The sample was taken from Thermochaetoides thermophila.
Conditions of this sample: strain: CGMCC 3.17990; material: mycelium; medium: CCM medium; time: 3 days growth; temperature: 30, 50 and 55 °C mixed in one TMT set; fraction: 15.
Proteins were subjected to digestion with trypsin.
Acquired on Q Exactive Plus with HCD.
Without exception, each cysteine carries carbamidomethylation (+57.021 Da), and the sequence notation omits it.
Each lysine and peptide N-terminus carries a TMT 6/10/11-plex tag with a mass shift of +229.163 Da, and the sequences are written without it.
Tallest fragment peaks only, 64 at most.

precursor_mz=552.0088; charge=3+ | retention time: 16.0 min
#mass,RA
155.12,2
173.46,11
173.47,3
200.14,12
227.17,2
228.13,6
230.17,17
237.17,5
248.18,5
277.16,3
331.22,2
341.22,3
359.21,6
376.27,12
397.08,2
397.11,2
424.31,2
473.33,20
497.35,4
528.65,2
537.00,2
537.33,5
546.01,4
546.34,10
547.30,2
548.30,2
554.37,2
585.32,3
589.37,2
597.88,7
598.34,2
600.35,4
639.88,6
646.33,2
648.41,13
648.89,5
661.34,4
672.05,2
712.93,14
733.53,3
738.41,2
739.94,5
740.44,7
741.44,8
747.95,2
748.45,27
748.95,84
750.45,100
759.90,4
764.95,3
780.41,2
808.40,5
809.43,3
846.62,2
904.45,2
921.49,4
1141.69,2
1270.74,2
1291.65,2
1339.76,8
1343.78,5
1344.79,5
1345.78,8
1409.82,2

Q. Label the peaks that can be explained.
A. 230.17 intact tag, 331.22 a1, 359.21 b1, 376.27 y1, 497.35 y4^2, 546.01 prec-H2O^3, 546.34 prec-NH3^3, 554.37 y5^2, 589.37 y6-NH3^2, 597.88 y6^2, 639.88 b7^2, 648.41 y7^2, 661.34 b4, 733.53 y2, 780.41 a5, 808.40 b5, 846.62 y3, 904.45 b6-NH3, 921.49 b6

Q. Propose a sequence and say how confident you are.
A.
1. ETSNFIKK (secure)

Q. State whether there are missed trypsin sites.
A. 1; cleavage was missed after K7.